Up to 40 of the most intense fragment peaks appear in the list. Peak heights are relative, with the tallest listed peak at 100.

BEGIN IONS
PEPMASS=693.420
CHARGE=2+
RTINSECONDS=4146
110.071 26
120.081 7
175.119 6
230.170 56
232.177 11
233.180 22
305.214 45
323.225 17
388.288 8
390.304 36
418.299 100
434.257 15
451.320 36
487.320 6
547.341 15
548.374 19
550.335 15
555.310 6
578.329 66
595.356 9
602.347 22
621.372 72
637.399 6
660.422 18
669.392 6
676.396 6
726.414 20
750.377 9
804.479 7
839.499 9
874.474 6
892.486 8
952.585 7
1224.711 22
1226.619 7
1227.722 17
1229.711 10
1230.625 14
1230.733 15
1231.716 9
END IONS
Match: (+304.21)-ELIGSMK(+304.21) (secure, 99%)
Modifications: a TMTpro tag on the N-terminus and a TMTpro tag on K7; Theoretical neutral mass: 1384.8245 Da; Explained intensity: 22%; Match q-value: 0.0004; Taxon: Rattus norvegicus; Observed mass: 1384.825 Da
Annotated peaks: 451.32 y_1, 669.39 y_3, 726.41 y_4, 839.50 y_5, 952.59 y_6, 434.26 b_1, 547.34 b_2, 660.42 b_3, 804.48 b_5, 305.21 whole tag

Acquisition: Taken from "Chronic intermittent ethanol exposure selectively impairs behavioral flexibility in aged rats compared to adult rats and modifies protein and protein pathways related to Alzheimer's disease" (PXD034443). The material is from Rattus norvegicus. Experimental condition: material: hippocampus; time: young adult (8 weeks old at start); tmt mix: ethanol gavage and water gavage rats; fraction: 9. The digest was prepared with trypsin. Note that the instrument was Q Exactive HF.